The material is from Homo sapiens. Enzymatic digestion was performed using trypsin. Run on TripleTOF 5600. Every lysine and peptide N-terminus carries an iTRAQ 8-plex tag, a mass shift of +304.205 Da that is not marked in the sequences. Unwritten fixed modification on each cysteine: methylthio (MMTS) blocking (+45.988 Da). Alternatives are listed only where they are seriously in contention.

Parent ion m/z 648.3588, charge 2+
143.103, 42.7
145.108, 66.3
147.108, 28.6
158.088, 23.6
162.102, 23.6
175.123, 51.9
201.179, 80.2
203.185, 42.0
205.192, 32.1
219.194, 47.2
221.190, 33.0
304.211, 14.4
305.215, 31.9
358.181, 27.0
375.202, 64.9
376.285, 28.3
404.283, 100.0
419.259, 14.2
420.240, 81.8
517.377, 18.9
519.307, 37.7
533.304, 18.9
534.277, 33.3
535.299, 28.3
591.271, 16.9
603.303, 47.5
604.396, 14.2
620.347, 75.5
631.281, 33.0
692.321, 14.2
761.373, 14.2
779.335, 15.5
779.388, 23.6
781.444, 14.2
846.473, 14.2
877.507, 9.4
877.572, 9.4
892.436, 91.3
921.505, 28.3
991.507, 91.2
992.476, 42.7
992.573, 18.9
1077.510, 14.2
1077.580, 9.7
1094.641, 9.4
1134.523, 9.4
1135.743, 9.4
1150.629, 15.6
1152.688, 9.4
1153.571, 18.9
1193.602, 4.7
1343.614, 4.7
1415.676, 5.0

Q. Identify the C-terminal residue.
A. That is arginine (R).

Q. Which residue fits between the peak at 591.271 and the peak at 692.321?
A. Gap: 101.050 | Match: threonine (T) | Residue mass: 101.048

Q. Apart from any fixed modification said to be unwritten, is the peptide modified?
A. No, nothing to report.

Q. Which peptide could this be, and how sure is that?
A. VISTTDAER [high, 99%]

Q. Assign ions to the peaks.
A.
| m/z | ion |
|---|---|
| 375.20 | y3 |
| 591.27 | y5 |
| 692.32 | y6 |
| 892.44 | y8 |
| 404.28 | b1 |
| 604.40 | b3 |
| 921.51 | b6 |
| 992.57 | b7 |
| 376.29 | a1 |
| 305.22 | tag ion |